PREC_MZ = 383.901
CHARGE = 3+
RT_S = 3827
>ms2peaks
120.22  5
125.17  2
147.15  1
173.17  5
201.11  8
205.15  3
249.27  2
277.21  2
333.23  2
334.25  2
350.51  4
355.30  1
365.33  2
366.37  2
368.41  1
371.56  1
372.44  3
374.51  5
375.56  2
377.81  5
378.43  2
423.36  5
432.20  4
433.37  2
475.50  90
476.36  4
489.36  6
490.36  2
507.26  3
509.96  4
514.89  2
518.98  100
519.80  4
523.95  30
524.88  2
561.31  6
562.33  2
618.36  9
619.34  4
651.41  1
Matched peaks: 423.36 (y3), 475.50 (y8(2+)), 518.98 (y9(2+)), 201.11 (b2), 173.17 (a2)
Candidates, best first:
#1 LSGIKDIYIK 99%
Molecular formula: C54H92N12O15 | Calculated mass: 1148.6805 Da | Bonds covered: 3 of 9 | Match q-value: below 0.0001 | Neutral mass: 1148.681 Da | Stretches of unproven order: G3-I7, Y8-K10

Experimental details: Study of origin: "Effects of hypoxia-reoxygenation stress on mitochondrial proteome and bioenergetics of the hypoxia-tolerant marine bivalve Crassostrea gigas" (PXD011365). The sample derives from Magallana gigas. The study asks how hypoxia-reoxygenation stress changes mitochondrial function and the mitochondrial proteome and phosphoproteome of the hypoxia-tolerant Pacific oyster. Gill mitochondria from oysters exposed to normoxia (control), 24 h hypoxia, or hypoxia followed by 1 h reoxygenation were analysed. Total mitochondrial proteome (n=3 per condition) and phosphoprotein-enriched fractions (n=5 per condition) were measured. Recorded for this sample: material: gill mitochondria; extract: phosphoprotein-enriched mitochondrial proteins. Proteolysis was carried out with trypsin. Fragmentation by CID. Fragments were measured at unit resolution, so match them within 0.5 m/z.